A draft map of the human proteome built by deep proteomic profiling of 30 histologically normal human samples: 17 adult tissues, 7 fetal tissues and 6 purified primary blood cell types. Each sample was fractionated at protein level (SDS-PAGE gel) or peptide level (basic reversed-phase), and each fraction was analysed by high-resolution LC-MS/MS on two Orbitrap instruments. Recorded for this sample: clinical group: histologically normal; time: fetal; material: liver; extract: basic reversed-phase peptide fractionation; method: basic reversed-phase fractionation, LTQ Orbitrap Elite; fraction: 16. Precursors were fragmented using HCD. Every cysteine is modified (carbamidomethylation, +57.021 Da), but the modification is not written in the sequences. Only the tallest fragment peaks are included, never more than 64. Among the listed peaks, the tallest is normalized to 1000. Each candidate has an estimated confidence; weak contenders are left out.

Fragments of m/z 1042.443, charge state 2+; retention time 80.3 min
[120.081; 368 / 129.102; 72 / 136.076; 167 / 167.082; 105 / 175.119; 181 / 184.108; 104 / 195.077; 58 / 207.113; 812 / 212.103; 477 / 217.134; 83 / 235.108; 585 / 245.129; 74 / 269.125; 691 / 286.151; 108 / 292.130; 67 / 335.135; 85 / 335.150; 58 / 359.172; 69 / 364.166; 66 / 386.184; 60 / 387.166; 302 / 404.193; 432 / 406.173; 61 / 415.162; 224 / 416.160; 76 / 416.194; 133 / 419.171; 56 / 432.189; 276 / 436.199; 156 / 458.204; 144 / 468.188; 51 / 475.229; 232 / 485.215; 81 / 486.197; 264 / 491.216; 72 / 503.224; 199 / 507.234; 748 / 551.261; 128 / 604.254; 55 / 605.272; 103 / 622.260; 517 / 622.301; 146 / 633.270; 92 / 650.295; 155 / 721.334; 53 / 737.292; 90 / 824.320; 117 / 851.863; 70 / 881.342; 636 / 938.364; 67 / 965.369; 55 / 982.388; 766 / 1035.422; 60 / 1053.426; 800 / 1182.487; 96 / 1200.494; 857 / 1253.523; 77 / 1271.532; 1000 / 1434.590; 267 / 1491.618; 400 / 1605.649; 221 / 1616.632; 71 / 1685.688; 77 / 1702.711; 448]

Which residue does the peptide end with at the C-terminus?
Arginine (R).

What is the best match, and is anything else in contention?
SFFPNGYAFATGSDDATCR - very high

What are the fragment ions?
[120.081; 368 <immonium F> / 129.102; 72 <?> / 136.076; 167 <immonium Y> / 167.082; 105 <?> / 175.119; 181 <y1> / 184.108; 104 <PN-CO internal> / 195.077; 58 <?> / 207.113; 812 <a2> / 212.103; 477 <PN internal> / 217.134; 83 <FP-CO internal> / 235.108; 585 <b2> / 245.129; 74 <FP internal> / 269.125; 691 <PNG internal> / 286.151; 108 <?> / 292.130; 67 <GYA internal> / 335.135; 85 <NGY internal> / 335.150; 58 <y2> / 359.172; 69 <FPN internal> / 364.166; 66 <b3-H2O> / 386.184; 60 <?> / 387.166; 302 <?> / 404.193; 432 <?> / 406.173; 61 <NGYA internal> / 415.162; 224 <?> / 416.160; 76 <?> / 416.194; 133 <FPNG internal> / 419.171; 56 <y3-NH3> / 432.189; 276 <PNGY internal> / 436.199; 156 <y3> / 458.204; 144 <?> / 468.188; 51 <?> / 475.229; 232 <?> / 485.215; 81 <?> / 486.197; 264 <?> / 491.216; 72 <?> / 503.224; 199 <PNGYA internal> / 507.234; 748 <y4> / 551.261; 128 <?> / 604.254; 55 <y5-H2O> / 605.272; 103 <?> / 622.260; 517 <y5> / 622.301; 146 <a6> / 633.270; 92 <b6-NH3> / 650.295; 155 <b6> / 721.334; 53 <?> / 737.292; 90 <y6> / 824.320; 117 <y7> / 851.863; 70 <y16^2> / 881.342; 636 <y8> / 938.364; 67 <?> / 965.369; 55 <y9-NH3> / 982.388; 766 <y9> / 1035.422; 60 <y10-H2O> / 1053.426; 800 <y10> / 1182.487; 96 <y11-H2O> / 1200.494; 857 <y11> / 1253.523; 77 <y12-H2O> / 1271.532; 1000 <y12> / 1434.590; 267 <y13> / 1491.618; 400 <y14> / 1605.649; 221 <y15> / 1616.632; 71 <?> / 1685.688; 77 <y16-NH3> / 1702.711; 448 <y16>]